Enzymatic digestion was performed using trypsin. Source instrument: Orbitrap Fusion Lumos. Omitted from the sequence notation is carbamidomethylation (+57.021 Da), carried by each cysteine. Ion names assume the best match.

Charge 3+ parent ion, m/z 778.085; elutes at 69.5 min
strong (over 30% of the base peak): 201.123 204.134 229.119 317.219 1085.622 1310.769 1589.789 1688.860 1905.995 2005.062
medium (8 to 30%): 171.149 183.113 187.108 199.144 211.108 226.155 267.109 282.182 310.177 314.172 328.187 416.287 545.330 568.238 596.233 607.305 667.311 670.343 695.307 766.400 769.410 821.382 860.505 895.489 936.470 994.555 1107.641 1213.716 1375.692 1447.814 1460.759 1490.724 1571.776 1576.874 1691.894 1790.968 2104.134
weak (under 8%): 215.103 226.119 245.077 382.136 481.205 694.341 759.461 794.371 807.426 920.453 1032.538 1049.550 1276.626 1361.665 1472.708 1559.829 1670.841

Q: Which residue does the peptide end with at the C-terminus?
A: Lysine (K)

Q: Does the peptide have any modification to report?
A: None.

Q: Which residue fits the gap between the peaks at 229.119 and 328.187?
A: Here the gap is 99.068, a match for valine (V) with its residue mass of 99.068.

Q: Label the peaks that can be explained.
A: 204.134: y2, 317.219: y3, 416.287: y4, 545.330: y5, 759.461: y7, 860.505: y8, 1085.622: y10, 1213.716: y11, 1310.769: y12, 1576.874: y14, 1691.894: y15, 1790.968: y16, 1905.995: y17, 2005.062: y18, 2104.134: y19, 229.119: b2, 328.187: b3, 187.108: y2-NH3, 211.108: b2-H2O, 310.177: b3-H2O, 201.123: a2, 171.149: internal-VV-CO, 199.144: internal-VV, 215.103: internal-VD, 226.119: internal-PQ, 226.155: internal-PK, 267.109: internal-EH, 314.172: internal-VVD, 382.136: internal-DEH, 481.205: internal-VDEH, 670.343: internal-PQTTLE

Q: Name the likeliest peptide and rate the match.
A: EVVVDVDEHPKPQTTLEVLGK
Confidence: near certain
Apparently also in the isolation window: EDTCIELSPEAYK, charge 2, m/z 777.85; its peaks: 245.077: b2, 607.305: y5, 694.341: y6, 807.426: y7, 936.470: y8, 1049.550: y9